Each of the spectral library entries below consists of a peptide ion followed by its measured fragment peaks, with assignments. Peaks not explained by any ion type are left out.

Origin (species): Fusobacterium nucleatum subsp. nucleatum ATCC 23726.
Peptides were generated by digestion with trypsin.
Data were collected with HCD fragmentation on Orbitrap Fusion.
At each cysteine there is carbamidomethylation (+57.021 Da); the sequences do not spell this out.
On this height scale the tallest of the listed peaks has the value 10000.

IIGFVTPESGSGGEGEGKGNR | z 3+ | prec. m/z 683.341
177.103:955 = GF-28 internal
199.109:1412 = TP internal
199.181:7358 = a2
201.124:1138 = VT internal
205.098:2068 = GF internal
227.103:1375 = PE internal
227.176:2493 = b2
284.199:2076 = b3
304.167:2225 = GFV internal
314.137:757 = PES internal
318.183:1011 = IGF internal
346.185:1064 = y3
405.216:1329 = GFVT internal
417.252:623 = IGFV internal
531.304:1744 = y5
596.276:1895 = y13^2
651.791:580 = y14-18^2
660.795:970 = y14^2
700.323:1377 = y15-18^2
709.324:10000 = y15^2
717.369:1931 = y7
750.841:616 = y16-18^2
751.342:675 = y16-18^2 M+1
759.848:4065 = y16^2
903.431:1142 = y9
911.434:780 = y19^2
911.931:1023 = y19^2 M+1
960.457:1927 = y10
1047.489:1220 = y11
1104.508:2234 = y12
1191.541:3950 = y13
1320.584:1298 = y14
1417.638:5903 = y15
1518.686:840 = y16
Confidence in the match: 0.99

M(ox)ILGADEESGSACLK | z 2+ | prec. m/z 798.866
147.113:490 = y1
171.112:375 = LG internal
197.128:799 = b2-64
233.132:10000 = a2
260.199:549 = y2
261.128:4260 = b2
310.214:1174 = b3-64
357.180:364 = LGAD internal
367.234:473 = b4-64
374.213:2988 = b3
420.230:1248 = y3
491.267:953 = y4
578.299:686 = y5
635.323:1359 = y6
722.357:2269 = y7
833.397:470 = y8-18
851.402:1451 = y8
962.440:511 = y9-18
980.444:1209 = y9
1095.466:1764 = y10
1166.517:874 = y11
1223.530:4812 = y12
1336.616:2512 = y13
Confidence in the match: 0.99

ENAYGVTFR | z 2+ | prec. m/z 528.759
102.055:1149 = a1
120.081:2441 = imm(F)
136.076:7231 = imm(Y)
175.119:2891 = y1
226.083:2747 = b2-18
244.094:2108 = b2
297.121:1409 = b3-18
423.236:2825 = y3
522.308:1481 = y4
579.327:10000 = y5
742.393:4182 = y6
813.427:2722 = y7
Confidence in the match: 0.99